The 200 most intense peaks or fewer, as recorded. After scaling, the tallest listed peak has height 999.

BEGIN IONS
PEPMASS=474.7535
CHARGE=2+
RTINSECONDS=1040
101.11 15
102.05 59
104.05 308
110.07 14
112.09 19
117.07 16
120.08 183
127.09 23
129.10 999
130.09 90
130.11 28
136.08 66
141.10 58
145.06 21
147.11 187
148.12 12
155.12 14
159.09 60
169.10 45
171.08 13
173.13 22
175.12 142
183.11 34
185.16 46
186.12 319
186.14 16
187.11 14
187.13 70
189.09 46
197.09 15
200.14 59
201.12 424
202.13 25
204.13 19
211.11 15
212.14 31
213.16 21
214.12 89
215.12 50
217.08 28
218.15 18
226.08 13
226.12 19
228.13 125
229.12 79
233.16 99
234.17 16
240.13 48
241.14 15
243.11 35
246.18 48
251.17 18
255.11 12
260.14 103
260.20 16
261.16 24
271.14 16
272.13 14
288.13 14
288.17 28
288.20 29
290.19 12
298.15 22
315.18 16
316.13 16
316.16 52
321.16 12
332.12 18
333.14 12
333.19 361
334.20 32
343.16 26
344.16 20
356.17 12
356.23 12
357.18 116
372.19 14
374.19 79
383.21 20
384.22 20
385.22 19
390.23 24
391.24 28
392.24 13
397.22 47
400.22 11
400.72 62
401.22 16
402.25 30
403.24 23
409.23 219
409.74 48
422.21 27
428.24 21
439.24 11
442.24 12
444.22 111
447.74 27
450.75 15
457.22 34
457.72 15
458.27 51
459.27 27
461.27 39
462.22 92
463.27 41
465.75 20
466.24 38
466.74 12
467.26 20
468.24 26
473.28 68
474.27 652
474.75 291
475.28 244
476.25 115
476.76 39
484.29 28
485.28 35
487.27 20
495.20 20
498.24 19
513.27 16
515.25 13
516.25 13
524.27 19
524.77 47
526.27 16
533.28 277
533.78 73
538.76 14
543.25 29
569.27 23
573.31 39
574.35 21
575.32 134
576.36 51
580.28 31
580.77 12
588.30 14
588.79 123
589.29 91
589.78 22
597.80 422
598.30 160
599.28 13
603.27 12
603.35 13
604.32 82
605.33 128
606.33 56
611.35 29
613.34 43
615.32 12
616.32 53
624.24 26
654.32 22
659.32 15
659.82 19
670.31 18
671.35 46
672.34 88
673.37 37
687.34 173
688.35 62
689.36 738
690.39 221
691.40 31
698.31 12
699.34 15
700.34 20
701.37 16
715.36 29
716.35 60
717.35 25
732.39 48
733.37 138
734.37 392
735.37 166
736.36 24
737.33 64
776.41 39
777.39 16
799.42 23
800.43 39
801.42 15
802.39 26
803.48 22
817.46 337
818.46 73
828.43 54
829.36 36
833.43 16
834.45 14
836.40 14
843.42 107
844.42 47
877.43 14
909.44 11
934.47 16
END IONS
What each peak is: 101.11 imm K, 102.05 imm E, 104.05 imm M, 129.10 y1-H2O, 130.09 y1-NH3, 130.11 y1-H2O isotope, 147.11 y1, 148.12 y1 isotope, 159.09 imm W, 243.11 b2-NH3, 260.14 b2, 316.16 y2-NH3, 333.19 y2, 334.20 y2 isotope, 356.17 b3-H2O, 356.23 int(KNI), 357.18 int(NIE), 374.19 b3, 400.72 y6-NH3++, 409.23 y6++, 409.74 y6++ isotope, 444.22 y3-H2O, 465.75 precursor-H2O++, 466.24 precursor-NH3++, 466.74 precursor-NH3++ isotope, 474.75 precursor++, 487.27 b4, 575.32 y4, 599.28 b5-NH3, 616.32 b5, 671.35 y5-H2O, 672.34 y5-NH3, 689.36 y5, 800.43 y6-NH3, 802.39 b6, 817.46 y6, 818.46 y6 isotope
Top hit: MKNIEWK
Reliability: very likely
Modified residues: none
Formula: C43H69N11O11S
Calculated monoisotopic mass: 947.4899 Da
Explained intensity: 36%
Bond coverage: 6 of 6
Order not fixed by the main ion series: none

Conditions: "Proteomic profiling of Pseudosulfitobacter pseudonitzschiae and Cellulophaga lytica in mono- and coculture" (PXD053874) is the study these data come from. Organisms in this study: Cellulophaga lytica and Pseudosulfitobacter pseudonitzschiae. Sample conditions: material: cells from agar colonies; medium: RMAR agar (1.2% agar). Digest: trypsin. Acquisition details: instrument Orbitrap Exploris 480, fragmentation HCD.